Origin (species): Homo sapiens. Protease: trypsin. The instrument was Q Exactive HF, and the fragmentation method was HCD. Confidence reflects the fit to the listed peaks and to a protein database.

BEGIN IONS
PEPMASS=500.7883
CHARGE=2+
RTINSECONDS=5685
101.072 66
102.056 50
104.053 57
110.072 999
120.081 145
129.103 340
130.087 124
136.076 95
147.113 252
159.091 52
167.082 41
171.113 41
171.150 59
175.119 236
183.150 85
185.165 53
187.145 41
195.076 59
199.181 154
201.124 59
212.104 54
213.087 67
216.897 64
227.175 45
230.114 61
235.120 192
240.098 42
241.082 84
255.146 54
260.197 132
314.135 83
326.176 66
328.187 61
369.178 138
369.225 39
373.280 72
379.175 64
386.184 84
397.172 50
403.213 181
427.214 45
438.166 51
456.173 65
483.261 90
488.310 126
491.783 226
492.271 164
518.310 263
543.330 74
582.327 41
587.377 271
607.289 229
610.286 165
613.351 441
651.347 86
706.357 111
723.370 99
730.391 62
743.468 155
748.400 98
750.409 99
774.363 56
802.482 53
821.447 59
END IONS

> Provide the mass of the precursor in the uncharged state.
Neutral mass: 999.562 Da; formula: (m/z − 1.00728) × 2.

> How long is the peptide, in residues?
9 residues long.

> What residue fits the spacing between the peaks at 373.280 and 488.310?
The observed gap, 115.030, agrees with the residue mass of aspartate (D), 115.027.

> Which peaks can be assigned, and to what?
147.11 y1 | 260.20 y2 | 373.28 y3 | 488.31 y4 | 587.38 y5 | 743.47 y7 | 129.10 y1-H2O | 130.09 y1-NH3 | 240.10 b2-H2O | 241.08 b2-NH3 | 397.17 b4-NH3 | 610.29 b6-H2O | 723.37 b7-H2O | 101.07 a1 | 230.11 a2 | 491.78 precursor-H2O(2+) | 492.27 precursor-NH3(2+) | 328.19 int(VDI) | 102.06 immonium E

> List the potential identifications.
QEGVVDILK
Match confidence: 0.99
Alternatives: none
Probable co-eluting peptide: HPTDLLAHPLPMR/3 at m/z 499.94, with 175.12 y1 | 235.12 b2 | 403.21 y3 | 613.35 y5 | 748.40 b7 | 750.41 y6 | 821.45 y7